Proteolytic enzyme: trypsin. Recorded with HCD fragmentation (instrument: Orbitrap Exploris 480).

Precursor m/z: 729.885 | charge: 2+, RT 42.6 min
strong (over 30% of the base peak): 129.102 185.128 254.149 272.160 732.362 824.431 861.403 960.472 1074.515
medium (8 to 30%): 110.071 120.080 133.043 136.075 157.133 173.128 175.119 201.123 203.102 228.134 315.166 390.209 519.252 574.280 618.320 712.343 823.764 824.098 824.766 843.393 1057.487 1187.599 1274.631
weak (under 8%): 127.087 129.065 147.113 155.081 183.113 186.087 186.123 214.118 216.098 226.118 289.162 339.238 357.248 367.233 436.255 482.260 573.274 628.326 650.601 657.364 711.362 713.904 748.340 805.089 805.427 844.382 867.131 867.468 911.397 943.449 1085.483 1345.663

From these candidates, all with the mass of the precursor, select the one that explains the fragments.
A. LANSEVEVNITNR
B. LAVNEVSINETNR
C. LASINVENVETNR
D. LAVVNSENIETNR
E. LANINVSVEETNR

Choose C, LASINVENVETNR. Count of matched b and y ions: 6 for A, 7 for B, 14 for C, 7 for D and 7 for E.

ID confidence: fairly high, 90%
Matched peaks: 157.133 -> a_2; 173.128 -> int(SI-CO); 175.119 -> y_1; 183.113 -> int(SI-H2O); 185.128 -> b_2; 186.123 -> int(NV-CO); 201.123 -> int(SI); 214.118 -> int(NV); 216.098 -> int(TN); 228.134 -> int(IN); 254.149 -> b_3-H2O; 272.160 -> b_3; 289.162 -> y_2; 315.166 -> int(SIN); 367.233 -> b_4-H2O; 390.209 -> y_3; 482.260 -> b_5-NH3; 519.252 -> y_4; 618.320 -> y_5; 732.362 -> y_6; 843.393 -> y_7-H2O; 844.382 -> y_7-NH3; 861.403 -> y_7; 943.449 -> y_8-NH3; 960.472 -> y_8; 1057.487 -> y_9-NH3; 1074.515 -> y_9; 1187.599 -> y_10; 1274.631 -> y_11; 1345.663 -> y_12